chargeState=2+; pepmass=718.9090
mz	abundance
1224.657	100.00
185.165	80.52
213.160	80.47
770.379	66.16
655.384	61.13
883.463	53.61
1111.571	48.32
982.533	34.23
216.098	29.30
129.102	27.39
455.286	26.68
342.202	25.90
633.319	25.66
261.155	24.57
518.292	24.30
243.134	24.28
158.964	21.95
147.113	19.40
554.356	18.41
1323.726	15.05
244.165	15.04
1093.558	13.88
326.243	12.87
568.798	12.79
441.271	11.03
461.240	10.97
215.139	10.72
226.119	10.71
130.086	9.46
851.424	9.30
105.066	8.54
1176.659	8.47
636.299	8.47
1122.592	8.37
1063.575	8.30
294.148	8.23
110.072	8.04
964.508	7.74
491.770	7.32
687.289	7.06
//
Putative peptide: IVIEVLHDSGINK [0.99]
Theoretical neutral mass: 1435.8035 Da | Precursor error: -0.0 ppm | Intensity explained: 78% | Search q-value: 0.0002 | Protein: Uncharacterized protein (NVIE_028890, A0A060HPV5) | Protein positions: 186-198 | Species: Nitrososphaera viennensis
Peak annotations: immonium H (110.072) | y1-H2O+ (129.102) | y1-NH3+ (130.086) | y1+ (147.113) | a2+ (185.165) | b2+ (213.160) | int(IE-CO) (215.139) | int(IE) (243.134) | y2+ (261.155) | b3+ (326.243) | int(VIE) (342.202) | int(VIEV) (441.271) | b4+ (455.286) | y9++ (491.770) | y5+ (518.292) | b5+ (554.356) | y6+ (633.319) | y7+ (770.379) | y8+ (883.463) | y9+ (982.533) | b10+ (1063.575) | y10-H2O+ (1093.558) | y10+ (1111.571) | b11+ (1176.659) | y11+ (1224.657) | y12+ (1323.726)

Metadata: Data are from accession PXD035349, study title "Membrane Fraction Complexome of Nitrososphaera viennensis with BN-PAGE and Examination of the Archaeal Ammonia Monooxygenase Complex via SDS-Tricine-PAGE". Sample organism: Nitrososphaera viennensis EN76. Digestion: trypsin. Spectra were acquired on Q Exactive HF. Fragments with a clear isotope pattern were recalculated as singly charged ions.